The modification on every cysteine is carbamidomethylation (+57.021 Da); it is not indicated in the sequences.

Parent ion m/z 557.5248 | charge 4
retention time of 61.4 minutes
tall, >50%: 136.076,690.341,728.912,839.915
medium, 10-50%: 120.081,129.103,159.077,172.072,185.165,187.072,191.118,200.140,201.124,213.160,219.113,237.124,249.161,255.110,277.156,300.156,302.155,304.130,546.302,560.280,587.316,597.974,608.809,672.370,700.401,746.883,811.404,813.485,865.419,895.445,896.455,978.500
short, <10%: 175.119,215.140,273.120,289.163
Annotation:
120.081: Imm-F
136.076: Imm-Y
159.077: GT internal
172.072: b2
175.119: y1
187.072: GE internal
249.161: YL-CO internal
255.110: b3-H2O
273.120: b3
277.156: YL internal
289.163: y2
300.156: LGE internal
546.302: y4
560.280: y14³⁺
597.974: y15³⁺
608.809: y10²⁺
690.341: y11²⁺
746.883: y12²⁺
811.404: y13²⁺
839.915: y14²⁺
865.419: y7
896.455: y15²⁺
978.500: y8
Potential peptides:
1) NGTYLGEIYTHLGFDKENR (prob. 99%)
Modifications: none; Chemical formula: C99H147N27O32; Calculated monoisotopic mass: 2226.0705 Da; Precursor mass error: -0.2 ppm; Measured neutral mass: 2226.070 Da

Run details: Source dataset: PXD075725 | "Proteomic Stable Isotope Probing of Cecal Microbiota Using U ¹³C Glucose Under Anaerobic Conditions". Digestion: trypsin. The instrument was Orbitrap Fusion Lumos, and the fragmentation method was HCD.